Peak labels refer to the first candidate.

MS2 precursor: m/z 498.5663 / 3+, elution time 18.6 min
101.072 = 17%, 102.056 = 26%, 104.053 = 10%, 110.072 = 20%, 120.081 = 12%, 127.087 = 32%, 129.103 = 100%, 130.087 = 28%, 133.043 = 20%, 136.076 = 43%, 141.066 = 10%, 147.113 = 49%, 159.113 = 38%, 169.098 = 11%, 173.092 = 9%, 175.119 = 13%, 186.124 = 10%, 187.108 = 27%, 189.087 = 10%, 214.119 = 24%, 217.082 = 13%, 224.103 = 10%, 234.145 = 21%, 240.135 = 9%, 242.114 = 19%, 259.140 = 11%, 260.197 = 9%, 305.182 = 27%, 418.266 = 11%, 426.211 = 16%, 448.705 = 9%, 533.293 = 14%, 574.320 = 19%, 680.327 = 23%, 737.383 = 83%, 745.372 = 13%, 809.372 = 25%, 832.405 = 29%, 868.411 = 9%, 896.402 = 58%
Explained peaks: 147.113 (y1), 129.103 (y1-H2O), 130.087 (y1-NH3), 133.043 (a1), 102.056 (immonium E)
Putative IDs:
#1 C(cam)DEIDGEKGTLEK, 0.60
Measured neutral mass: 1492.677 Da

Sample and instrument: Source species: Actinia fragacea. Sample conditions: extract: SDT buffer protein extract, trypsin digest. Digestion was done with trypsin. The mass spectrometer used was Q Exactive HF, with HCD as the fragmentation method.